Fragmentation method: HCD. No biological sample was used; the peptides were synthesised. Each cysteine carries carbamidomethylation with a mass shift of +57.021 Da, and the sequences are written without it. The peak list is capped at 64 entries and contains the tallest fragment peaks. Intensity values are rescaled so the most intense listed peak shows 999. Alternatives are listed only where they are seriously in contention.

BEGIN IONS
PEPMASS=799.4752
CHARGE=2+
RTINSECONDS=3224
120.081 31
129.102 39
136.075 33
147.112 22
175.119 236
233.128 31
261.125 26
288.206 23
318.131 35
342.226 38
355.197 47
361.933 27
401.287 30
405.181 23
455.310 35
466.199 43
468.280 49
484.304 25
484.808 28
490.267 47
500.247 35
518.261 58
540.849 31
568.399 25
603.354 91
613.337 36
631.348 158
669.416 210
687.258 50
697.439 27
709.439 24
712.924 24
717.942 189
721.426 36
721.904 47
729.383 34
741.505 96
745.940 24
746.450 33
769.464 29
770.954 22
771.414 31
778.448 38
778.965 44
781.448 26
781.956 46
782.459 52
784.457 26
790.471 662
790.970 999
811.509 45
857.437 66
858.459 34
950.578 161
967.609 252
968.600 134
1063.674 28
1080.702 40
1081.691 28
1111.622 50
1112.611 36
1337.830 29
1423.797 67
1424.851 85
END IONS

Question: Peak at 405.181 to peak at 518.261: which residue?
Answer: Spacing 113.080 -> leucine or isoleucine (L/I), residue mass 113.084.

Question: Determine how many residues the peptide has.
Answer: Residue count: 14.

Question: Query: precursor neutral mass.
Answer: Mass (neutral) 1596.936 Da, computed as (m/z − 1.00728) × 2.

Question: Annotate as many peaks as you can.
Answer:
* 790.970 = p-17(2+)
* 790.471 = p-18(2+)
* 967.609 = y8
* 175.119 = y1
* 669.416 = y12(2+)
* 717.942 = y13(2+)
* 950.578 = y8-17
* 631.348 = b6
* 741.505 = y6
* 603.354 = a6
* 857.437 = b8
* 518.261 = b5
* 468.280 = internal PGSLI
* 490.267 = a5
* 355.197 = internal PGSL
* 1080.702 = y9
* 613.337 = b6-18
* 500.247 = b5-18
* 136.075 = Imm-Y
* 540.849 = y9(2+)
* 233.128 = a2
* 401.287 = y3
* 1337.830 = y12
* 1063.674 = y9-17
* 484.808 = y8(2+) M+1
* 261.125 = b2
* 484.304 = y8(2+)
* 709.439 = y13-17(2+)
* 288.206 = y2
* 405.181 = b4

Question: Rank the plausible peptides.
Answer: YPGSLIPEALRLLR (prob. 0.99)

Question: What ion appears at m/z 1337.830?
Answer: Ion y12 is the peak at m/z 1337.830: the last 12 residues (GSLIPEALRLLR), charge 1+.